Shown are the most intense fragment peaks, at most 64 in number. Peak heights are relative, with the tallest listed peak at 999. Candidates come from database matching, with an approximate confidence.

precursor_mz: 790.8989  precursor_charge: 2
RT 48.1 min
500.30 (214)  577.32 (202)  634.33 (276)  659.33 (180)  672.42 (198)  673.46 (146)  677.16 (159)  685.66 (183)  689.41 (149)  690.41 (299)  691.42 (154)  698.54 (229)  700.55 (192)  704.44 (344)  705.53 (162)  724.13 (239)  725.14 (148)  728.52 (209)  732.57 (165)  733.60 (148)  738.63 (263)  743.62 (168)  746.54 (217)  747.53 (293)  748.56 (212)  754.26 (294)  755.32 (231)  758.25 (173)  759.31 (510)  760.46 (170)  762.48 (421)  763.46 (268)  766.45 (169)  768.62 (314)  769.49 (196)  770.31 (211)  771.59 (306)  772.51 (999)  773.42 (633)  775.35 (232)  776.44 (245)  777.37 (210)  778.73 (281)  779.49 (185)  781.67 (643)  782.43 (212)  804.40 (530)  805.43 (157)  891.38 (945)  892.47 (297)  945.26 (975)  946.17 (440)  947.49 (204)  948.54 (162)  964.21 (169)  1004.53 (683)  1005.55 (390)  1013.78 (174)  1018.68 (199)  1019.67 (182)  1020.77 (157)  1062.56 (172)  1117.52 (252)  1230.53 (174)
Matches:
1. YTAQLLSGLDYLHS, probability 99%
Elemental formula: C72H109N17O23; Monoisotopic mass: 1579.7882 Da; Intensity explained: 31%; Cleavages seen: 7 of 13; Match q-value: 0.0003; Cleavage: one end was not made by the enzyme
Peak identities:
m/z 577.32: b5+
m/z 634.33: y5+
m/z 672.42: b6-H2O+
m/z 690.41: b6+
m/z 691.42: b6+ iso1
m/z 747.53: y6+
m/z 781.67: parent-H2O++
m/z 804.40: y7+
m/z 805.43: y7+ iso1
m/z 891.38: y8+
m/z 892.47: y8+ iso1
m/z 947.49: b9+
m/z 1004.53: y9+
m/z 1005.55: y9+ iso1
m/z 1062.56: b10+
m/z 1117.52: y10+

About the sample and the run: These are CID spectra acquired on Orbitrap Fusion ETD. MS2 resolution: low (0.5 m/z tolerance). The sample consists of synthetic peptides.